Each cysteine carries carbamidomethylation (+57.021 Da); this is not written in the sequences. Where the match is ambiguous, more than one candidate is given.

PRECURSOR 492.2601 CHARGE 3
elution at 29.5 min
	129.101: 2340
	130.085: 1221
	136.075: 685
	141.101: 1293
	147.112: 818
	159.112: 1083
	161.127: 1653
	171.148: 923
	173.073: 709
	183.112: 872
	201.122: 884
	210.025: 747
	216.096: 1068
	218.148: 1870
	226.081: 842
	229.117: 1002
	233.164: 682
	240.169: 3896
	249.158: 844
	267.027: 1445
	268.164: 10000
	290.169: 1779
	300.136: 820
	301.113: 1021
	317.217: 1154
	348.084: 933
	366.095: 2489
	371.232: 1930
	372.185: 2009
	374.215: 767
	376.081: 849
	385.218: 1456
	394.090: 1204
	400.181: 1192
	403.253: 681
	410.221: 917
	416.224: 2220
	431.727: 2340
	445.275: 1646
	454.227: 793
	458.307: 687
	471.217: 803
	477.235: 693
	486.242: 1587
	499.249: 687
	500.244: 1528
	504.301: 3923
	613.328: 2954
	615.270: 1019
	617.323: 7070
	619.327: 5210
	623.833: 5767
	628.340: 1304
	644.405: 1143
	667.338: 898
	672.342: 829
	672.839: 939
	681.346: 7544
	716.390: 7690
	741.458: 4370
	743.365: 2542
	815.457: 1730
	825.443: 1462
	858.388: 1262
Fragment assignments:
147.112 → y1
290.169 → y2
403.253 → y3
504.301 → y4
619.327 → y5
374.215 → y6++
431.727 → y7++
623.833 → y10++
416.224 → y10+++
681.346 → y11++
229.117 → b2
613.328 → b5
486.242 → b8++
129.101 → y1-H2O
130.085 → y1-NH3
672.342 → y11-H2O++
672.839 → y11-NH3++
477.235 → b8-H2O++
201.122 → a2
385.218 → internal DLR
500.244 → internal DLRD
Putative peptide: LDLRDDKDTIE[+14.0157]K
ID confidence: 90%
Precursor mass error: -6.1 ppm | Bonds covered: 9 of 11

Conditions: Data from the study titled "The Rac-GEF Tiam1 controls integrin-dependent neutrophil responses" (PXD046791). Species: Mus musculus. Protein cleavage by trypsin. MS/MS on Orbitrap Fusion Lumos, fragmentation by HCD.